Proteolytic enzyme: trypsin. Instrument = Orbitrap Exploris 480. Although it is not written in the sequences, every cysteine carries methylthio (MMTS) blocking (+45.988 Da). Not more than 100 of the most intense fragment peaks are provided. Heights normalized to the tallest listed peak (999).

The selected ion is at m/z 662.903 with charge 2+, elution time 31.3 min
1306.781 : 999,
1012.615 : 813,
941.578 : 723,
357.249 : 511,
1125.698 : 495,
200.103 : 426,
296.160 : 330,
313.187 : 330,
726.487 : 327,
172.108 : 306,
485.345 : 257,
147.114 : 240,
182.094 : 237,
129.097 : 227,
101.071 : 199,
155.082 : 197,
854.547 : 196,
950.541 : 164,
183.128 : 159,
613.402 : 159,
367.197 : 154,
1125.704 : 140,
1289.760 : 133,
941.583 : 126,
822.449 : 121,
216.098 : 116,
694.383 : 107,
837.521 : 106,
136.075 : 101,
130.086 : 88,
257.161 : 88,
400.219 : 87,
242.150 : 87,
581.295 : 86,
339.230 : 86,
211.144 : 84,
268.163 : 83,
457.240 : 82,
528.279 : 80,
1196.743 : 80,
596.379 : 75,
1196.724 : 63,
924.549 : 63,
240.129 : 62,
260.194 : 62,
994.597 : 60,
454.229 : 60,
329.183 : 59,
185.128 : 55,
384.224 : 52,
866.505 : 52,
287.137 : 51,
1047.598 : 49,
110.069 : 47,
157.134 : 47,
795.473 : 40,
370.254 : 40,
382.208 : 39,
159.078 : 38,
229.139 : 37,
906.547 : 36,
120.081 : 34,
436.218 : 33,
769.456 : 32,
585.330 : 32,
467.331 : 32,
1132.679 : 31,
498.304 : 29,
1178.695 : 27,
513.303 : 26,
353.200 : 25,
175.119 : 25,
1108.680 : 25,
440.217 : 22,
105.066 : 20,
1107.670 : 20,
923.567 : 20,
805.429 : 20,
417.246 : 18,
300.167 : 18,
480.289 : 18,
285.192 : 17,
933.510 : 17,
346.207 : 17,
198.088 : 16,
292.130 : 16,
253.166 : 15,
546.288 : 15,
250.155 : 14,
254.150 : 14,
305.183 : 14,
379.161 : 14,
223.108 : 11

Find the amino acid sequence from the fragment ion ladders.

Precursor: m/z 662.903; charge: 2+; neutral mass: 1323.791 Da.

Reading from the C-terminal end, the y series starts at water plus a proton (19.018):
y1 147.114: +128.096 = K
y2 260.194: +113.080 = L/I
y3 357.249: +97.055 = P
y4 485.345: +128.096 = K
y5 613.402: +128.057 = Q
y6 726.487: +113.085 = L/I
y7 854.547: +128.060 = Q
y8 941.578: +87.031 = S
y9 1012.615: +71.037 = A
y10 1125.698: +113.083 = L/I
y11 1196.743: +71.045 = A
Intact peptide (MH+) less the final y ion: 128.06 = Q

b series, reading in from the N-terminus, initial value a proton (1.007):
b2 200.103: +199.096 = a gap that may be A + Q (this step gives no order)
b3 313.187: +113.084 = L/I
b4 384.224: +71.037 = A
b? 1178.695: +794.471 = a stretch of undetermined residues
Last b ion to MH+ minus water: 128.09 = K

The matching peptide is QALASQLQKPIK; 1323.787 Da is its calculated mass. Caveat: nothing in these steps tells L from I.

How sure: high, 99%
Peak labels:
1012.62 y9
941.58 y8
357.25 y3
1125.70 y10
200.10 b2
296.16 b3-NH3
313.19 b3
726.49 y6
172.11 a2
485.35 y4
147.11 y1
182.09 b2-H2O
101.07 a1
854.55 y7
950.54 b9-H2O
613.40 y5
367.20 b4-NH3
822.45 b8-H2O
216.10 int(SQ)
694.38 b7-H2O
837.52 y7-NH3
130.09 y1-NH3
257.16 int(QK)
400.22 int(LASQ)
242.15 int(QL)
211.14 int(PI)
457.24 int(SQLQ)
1196.74 y11
596.38 y5-NH3
924.55 y8-NH3
260.19 y2
994.60 y9-H2O
454.23 b5-NH3
329.18 int(SQL)
185.13 int(AL)
384.22 b4
287.14 int(ASQ)
1047.60 b10-H2O
157.13 int(AL-CO)
467.33 y4-H2O
498.30 int(QLQK)
1178.70 b11
1108.68 y10-NH3
923.57 y8-H2O
285.19 a3
198.09 int(SQ-H2O)